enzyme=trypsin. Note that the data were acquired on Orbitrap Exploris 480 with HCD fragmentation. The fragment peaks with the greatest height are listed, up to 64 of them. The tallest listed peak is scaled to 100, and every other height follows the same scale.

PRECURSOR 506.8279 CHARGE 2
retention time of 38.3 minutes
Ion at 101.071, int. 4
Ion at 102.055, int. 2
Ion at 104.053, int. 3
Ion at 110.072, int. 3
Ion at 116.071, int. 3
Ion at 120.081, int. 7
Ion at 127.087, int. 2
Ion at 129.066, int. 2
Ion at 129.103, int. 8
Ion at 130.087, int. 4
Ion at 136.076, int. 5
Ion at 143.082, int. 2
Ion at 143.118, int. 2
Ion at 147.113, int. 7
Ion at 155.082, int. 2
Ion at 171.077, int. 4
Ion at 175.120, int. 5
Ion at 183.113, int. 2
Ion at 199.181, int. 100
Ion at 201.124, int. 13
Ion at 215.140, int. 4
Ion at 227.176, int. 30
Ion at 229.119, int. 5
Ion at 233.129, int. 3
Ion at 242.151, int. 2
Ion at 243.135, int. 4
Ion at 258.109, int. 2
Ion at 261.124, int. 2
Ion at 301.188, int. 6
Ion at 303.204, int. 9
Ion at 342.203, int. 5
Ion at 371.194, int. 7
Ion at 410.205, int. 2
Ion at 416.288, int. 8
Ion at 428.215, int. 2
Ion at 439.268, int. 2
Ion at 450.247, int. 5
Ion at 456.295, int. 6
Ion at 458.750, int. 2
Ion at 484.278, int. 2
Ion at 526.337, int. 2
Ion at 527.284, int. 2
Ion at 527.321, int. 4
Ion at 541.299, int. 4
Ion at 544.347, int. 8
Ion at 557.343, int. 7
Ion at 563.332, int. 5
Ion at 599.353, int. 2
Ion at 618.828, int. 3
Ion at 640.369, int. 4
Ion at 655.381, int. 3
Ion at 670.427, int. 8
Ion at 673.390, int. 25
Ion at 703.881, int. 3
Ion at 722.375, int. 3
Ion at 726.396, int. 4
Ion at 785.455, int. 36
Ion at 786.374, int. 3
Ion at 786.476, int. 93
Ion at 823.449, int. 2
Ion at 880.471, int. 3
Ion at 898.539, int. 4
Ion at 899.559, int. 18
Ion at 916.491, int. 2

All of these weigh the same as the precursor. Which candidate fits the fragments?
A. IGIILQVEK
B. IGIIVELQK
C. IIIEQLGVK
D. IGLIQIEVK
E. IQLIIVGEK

Option C. Matched b and y ions by option: 2 for A, 2 for B, 8 for C, 2 for D and 3 for E.

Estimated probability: 99%
Peak assignments: 101.071 = immonium Q, 102.055 = immonium E, 129.103 = y1-H2O+, 130.087 = y1-NH3+, 147.113 = y1+, 199.181 = a2+, 215.140 = internal IE-CO, 227.176 = b2+, 242.151 = internal QL, 243.135 = internal IE, 258.109 = internal EQ, 303.204 = y3+, 371.194 = internal IEQ, 416.288 = y4+, 428.215 = internal EQLG, 484.278 = internal IIEQ, 527.321 = y5-NH3+, 544.347 = y5+, 655.381 = y6-H2O+, 673.390 = y6+, 786.476 = y7+, 899.559 = y8+